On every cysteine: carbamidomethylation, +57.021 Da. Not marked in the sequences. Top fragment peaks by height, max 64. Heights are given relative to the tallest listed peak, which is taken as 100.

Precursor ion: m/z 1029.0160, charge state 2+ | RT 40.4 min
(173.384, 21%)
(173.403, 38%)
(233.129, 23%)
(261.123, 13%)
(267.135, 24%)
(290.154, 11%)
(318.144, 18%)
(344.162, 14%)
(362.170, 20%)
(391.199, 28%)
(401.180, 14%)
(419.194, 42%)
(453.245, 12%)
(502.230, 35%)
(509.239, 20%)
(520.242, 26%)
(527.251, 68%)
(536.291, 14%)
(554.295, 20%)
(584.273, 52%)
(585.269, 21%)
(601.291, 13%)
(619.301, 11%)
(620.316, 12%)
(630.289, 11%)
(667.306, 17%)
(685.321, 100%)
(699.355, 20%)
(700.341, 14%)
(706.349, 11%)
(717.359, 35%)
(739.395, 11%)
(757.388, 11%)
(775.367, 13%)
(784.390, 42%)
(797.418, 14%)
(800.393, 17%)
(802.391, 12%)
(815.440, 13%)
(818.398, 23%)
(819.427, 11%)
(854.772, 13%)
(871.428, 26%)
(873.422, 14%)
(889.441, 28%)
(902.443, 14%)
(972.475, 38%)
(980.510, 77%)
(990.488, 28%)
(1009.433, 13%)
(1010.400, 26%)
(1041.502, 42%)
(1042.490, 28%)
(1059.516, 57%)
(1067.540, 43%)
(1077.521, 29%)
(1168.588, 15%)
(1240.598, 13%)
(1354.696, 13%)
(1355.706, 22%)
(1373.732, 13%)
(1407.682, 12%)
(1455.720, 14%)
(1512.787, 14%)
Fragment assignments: y2 +TF 267.14 | y4 +PY 527.25 | y5 +G 584.27 | y6 +T 685.32 | y7 +V 784.39 | y9 +PV 980.51 | y10 +S 1067.54 | y11 +T 1168.59 | b5 453.25 | b6 +T 554.30 | b7 +Y 717.36 | b8 +T 818.40 | b9 +A 889.44 | b10 +T 990.49 | b11 +S 1077.52 | y4-H2O 509.24 | y6-H2O 667.31 | b7-H2O 699.36 | b8-H2O 800.39 | b9-H2O 871.43 | b10-H2O 972.48 | b11-H2O 1059.52 | b14-H2O 1354.70 | b16-H2O 1512.79 | internal PY-CO 233.13 | internal PY 261.12 | internal GPY 318.14 | internal PYT-H2O 344.16 | internal PYT 362.17 | internal TGPY 419.19 | b14-H2O iso1 1355.71
Proposed peptide: VANPATYTATSPVVTGPYTF, probability 99%
Molecular formula: C95H141N21O30
Calculated mass: 2056.0153 Da
Share of listed intensity explained: 63%
Organism: Ferrimicrobium acidiphilum

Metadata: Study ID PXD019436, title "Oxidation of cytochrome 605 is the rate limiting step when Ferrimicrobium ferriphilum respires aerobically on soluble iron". Sample origin: Ferrimicrobium acidiphilum DSM 19497. Sample details: run type: fraction series; strain: DSM 19497; material: cells; fraction: basic reverse phase fraction 11. The proteins underwent trypsin digestion. The peptide ions were fragmented by HCD; the mass spectrometer was Orbitrap Fusion.